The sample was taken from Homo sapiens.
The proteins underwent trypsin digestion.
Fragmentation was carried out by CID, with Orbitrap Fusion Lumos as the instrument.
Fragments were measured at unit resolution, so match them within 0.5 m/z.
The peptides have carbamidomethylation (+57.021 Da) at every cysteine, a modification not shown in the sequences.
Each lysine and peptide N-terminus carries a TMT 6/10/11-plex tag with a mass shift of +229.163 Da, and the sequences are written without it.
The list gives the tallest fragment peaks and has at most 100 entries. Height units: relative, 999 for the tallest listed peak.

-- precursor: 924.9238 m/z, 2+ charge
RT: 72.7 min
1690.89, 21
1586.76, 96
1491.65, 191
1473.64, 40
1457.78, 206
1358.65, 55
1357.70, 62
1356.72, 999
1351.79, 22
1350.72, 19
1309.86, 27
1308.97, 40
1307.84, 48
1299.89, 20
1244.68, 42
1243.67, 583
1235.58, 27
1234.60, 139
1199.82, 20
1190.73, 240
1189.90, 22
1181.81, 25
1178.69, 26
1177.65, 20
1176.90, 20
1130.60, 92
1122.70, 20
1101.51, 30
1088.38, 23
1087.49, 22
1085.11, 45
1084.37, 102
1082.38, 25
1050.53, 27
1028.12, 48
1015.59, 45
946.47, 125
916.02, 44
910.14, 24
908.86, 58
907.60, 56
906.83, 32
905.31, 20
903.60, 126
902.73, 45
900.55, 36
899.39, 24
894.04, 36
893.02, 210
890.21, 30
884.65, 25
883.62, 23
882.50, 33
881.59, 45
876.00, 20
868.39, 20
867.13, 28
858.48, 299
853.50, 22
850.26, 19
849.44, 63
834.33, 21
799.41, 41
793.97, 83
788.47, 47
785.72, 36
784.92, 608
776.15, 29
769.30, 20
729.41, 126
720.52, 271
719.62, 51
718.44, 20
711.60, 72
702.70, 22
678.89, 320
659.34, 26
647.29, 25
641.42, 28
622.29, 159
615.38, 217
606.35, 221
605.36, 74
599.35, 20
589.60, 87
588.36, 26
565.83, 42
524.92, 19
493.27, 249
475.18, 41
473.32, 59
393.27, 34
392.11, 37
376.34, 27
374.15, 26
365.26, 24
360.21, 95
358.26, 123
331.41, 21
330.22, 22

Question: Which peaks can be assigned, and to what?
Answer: 392.11 is y3 +EED, 493.27 is y4 +T, 606.35 is y5 +I, 1050.53 is y9, 1234.60 is y11 +PS, 1491.65 is y13 +PC, 358.26 is b1 +Q, 615.38 is b3 +PC, 799.41 is b5 +PS, 1015.59 is b7 +ES, 1130.60 is b8 +D, 1243.67 is b9 +I, 1356.72 is b10 +I, 1457.78 is b11 +T, 1586.76 is b12 +E, 374.15 is y3-H2O, 475.18 is y4-H2O, 588.36 is y5-H2O, 1473.64 is y13-H2O, 330.22 is a1, 900.55 is a6, 916.02 is p-H2O++, 1235.58 is y11 iso1, 1244.68 is b9 iso1, 1357.70 is b10 iso1

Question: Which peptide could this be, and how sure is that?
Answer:
* QPCPSESDIITEED [firm, 99%]

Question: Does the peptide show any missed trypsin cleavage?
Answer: Zero missed sites.